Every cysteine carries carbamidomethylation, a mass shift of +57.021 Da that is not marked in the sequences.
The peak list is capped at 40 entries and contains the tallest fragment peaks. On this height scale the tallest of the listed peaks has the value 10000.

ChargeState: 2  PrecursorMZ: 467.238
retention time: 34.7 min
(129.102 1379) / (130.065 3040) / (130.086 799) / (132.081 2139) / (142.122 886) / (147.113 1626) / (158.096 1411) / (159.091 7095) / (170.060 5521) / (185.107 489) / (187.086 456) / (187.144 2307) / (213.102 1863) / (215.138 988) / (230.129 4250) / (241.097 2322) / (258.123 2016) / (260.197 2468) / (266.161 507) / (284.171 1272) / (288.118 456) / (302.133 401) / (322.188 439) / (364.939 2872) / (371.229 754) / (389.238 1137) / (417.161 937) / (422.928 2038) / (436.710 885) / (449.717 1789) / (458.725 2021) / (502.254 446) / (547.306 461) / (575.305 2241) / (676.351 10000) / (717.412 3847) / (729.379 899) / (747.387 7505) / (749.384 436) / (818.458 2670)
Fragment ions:
147.11	y1 +K
260.20	y2 +L
389.24	y3 +E
575.31	y5 +GE
676.35	y6 +T
747.39	y7 +A
258.12	b2 +WA
129.10	y1-18
130.09	y1-17
371.23	y3-18
729.38	y7-18
230.13	a2
458.73	p-17^2
288.12	internal TGE
417.16	internal TGEE
159.09	immonium W
Peptide call: WATGEELK (0.99)
Formula: C42H64N10O14; Monoisotopic mass: 932.4603 Da; Explained intensity: 54%; Bonds covered: 6 of 7; Source protein: Ubiquitin-like-conjugating enzyme ATG3 (ATG3, Q9NT62)

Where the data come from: Sample: Homo sapiens. MS2 fragmentation method: HCD.